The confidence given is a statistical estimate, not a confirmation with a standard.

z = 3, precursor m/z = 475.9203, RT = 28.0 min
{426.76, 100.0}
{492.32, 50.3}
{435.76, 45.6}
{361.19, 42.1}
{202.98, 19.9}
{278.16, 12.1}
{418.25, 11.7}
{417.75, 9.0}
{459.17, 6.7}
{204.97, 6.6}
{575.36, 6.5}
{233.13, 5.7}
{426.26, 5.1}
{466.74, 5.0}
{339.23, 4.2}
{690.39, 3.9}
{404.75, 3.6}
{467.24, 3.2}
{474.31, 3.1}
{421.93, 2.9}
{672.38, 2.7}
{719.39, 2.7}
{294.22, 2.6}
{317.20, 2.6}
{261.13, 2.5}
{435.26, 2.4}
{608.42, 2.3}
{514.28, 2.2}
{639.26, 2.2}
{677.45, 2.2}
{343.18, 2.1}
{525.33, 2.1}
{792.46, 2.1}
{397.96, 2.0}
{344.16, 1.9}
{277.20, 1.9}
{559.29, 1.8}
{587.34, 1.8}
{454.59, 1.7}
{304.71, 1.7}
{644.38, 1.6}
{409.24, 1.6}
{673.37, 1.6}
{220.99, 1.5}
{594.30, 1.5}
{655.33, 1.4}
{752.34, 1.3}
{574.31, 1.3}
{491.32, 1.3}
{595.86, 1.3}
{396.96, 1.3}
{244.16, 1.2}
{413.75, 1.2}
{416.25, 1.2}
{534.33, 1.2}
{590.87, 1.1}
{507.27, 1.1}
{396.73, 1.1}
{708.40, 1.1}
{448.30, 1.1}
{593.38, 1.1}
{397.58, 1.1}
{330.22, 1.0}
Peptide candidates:
1. M(+15.99)LEEK(+4.03)S(+79.97)PEK(+4.03)VK(+4.03) | likely
What each peak is: 608.42 = y(5) | 304.71 = y(5)^2+ | 261.13 = b(2) | 677.45 = y(6)-98 | 339.23 = y(6)-98^2+ | 534.33 = y(9)-98^2+ | 574.31 = y(9)-18^2+ | 590.87 = y(10)-98^2+ | 233.13 = a(2) | 454.59 = parent-64^3+

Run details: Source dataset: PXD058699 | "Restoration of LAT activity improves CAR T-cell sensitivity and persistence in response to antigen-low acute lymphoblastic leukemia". Species sampled: Homo sapiens. Conditions of this sample: strain: Jurkat (CD22BBz CAR clone) co-incubated with NALM6; material: cells; time: 15 min co-incubation; extract: phosphopeptides (TiO2 and Fe-NTA enrichment); fraction: high pH fraction 11. Proteolysis was carried out with trypsin. Instrument: Q Exactive HF-X (fragmentation by HCD).